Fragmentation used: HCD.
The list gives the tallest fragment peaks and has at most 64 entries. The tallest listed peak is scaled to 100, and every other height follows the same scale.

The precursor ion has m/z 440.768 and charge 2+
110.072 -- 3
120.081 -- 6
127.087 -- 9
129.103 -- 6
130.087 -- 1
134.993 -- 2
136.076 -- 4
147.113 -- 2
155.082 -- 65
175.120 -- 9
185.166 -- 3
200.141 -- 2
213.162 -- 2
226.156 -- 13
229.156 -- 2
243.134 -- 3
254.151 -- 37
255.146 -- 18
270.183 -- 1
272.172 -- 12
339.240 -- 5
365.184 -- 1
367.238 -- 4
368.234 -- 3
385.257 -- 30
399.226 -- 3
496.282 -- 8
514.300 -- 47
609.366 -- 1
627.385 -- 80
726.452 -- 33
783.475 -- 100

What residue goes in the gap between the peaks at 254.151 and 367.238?
Observed 113.087, residue mass 113.084, matched to leucine or isoleucine (L/I).

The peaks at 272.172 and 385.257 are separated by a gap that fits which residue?
The residue matching the gap of 113.085 is leucine or isoleucine (L/I), residue mass 113.084.

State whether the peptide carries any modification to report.
Reportable modification: yes; deamidation on Q5.

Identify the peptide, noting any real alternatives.
PGVLQ(+0.98)LPR, probability 99%

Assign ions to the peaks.
127.087 a2+ | 155.082 b2+ | 175.120 y1+ | 185.166 internal-VL-CO | 213.162 internal-VL | 226.156 a3+ | 243.134 internal-LQ(+0.98) | 254.151 b3+ | 255.146 y2-NH3+ | 270.183 internal-GVL | 272.172 y2+ | 339.240 a4+ | 367.238 b4+ | 368.234 y3-NH3+ | 385.257 y3+ | 399.226 internal-GVLQ(+0.98) | 496.282 b5+ | 514.300 y4+ | 609.366 b6+ | 627.385 y5+ | 726.452 y6+ | 783.475 y7+

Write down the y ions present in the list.
y1, y2, y3, y4, y5, y6 and y7.

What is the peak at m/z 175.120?
The identity of the m/z 175.120 peak is y1+: the last residue (R), charge 1+.